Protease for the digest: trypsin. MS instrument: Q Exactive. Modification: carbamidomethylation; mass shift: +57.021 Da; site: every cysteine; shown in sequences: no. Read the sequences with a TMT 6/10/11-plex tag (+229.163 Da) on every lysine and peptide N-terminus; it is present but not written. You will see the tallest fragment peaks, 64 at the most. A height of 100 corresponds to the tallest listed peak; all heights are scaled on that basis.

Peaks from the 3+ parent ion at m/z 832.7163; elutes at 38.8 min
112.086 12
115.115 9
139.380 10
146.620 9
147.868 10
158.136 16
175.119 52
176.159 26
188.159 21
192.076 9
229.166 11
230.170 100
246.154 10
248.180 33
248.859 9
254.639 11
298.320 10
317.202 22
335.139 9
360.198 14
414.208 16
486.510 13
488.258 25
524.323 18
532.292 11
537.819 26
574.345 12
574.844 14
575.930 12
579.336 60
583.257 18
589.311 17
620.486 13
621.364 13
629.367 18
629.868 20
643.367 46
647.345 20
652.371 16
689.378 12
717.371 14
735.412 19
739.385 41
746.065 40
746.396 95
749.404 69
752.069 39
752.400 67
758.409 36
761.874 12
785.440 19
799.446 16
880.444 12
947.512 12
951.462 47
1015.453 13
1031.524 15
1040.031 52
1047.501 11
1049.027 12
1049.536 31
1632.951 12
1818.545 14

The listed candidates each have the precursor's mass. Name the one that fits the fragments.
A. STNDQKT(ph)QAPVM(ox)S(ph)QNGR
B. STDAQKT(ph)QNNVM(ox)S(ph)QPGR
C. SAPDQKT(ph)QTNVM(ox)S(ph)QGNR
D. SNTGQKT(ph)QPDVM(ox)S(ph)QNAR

The peptide is SNTGQKT(ph)QPDVM(ox)S(ph)QNAR (D). Matched b and y ion counts: 3 for A, 2 for B, 2 for C and 9 for D.

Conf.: 0.99
Fragment annotation: [(230.170, "cleaved tag"), (749.404, "b10-H3PO4++"), (579.336, "b7-H3PO4++"), (175.119, "y1"), (643.367, "b8-H3PO4++"), (537.819, "b6++"), (488.258, "y4"), (317.202, "b1"), (589.311, "b4"), (717.371, "b5"), (360.198, "y3"), (1015.453, "y9-H3PO4"), (689.378, "a5"), (112.086, "imm. R-NH3"), (532.292, "b3"), (246.154, "y2")]